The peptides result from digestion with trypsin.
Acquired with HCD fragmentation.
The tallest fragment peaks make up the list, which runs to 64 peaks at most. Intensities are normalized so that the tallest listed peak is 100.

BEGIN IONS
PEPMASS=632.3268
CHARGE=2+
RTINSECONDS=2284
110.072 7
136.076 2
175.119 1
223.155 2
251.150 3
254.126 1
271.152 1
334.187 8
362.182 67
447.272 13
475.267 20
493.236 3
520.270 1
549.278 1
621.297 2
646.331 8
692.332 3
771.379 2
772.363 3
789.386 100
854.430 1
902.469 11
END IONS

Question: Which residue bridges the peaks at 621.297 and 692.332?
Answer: The residue matching the gap of 71.035 is alanine (A), residue mass 71.037.

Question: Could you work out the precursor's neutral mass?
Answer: It comes to 1262.639 Da, via (m/z − 1.00728) × 2.

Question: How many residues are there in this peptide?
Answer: 12 residues in total.

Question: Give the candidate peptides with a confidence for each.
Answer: (-17.03)-QIHLPAQSGSSR
Probability: 99%
Competing matches: none close

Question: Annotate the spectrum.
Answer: 789.386 [y8+], 362.182 [b3+], 475.267 [b4+], 447.272 [a4+], 902.469 [y9+], 334.187 [a3+], 110.072 [Imm-H], 251.150 [internal-IH], 692.332 [y7+], 493.236 [y5+], 772.363 [y8-NH3+], 621.297 [y6+], 771.379 [y8-H2O+], 223.155 [internal-IH-CO], 175.119 [y1+], 520.270 [y10++]

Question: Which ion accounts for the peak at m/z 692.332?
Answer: That's y7+ at m/z 692.332, in other words the last 7 residues (AQSGSSR), charge 1+.

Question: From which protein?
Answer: Mitochondrial tRNA methylthiotransferase CDK5RAP1 (CDK5RAP1, Q96SZ6), residues 397 to 408.

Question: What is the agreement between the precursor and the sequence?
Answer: Expected m/z 632.3257; deviation +1.8 ppm.

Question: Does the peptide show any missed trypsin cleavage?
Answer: No missed cleavages.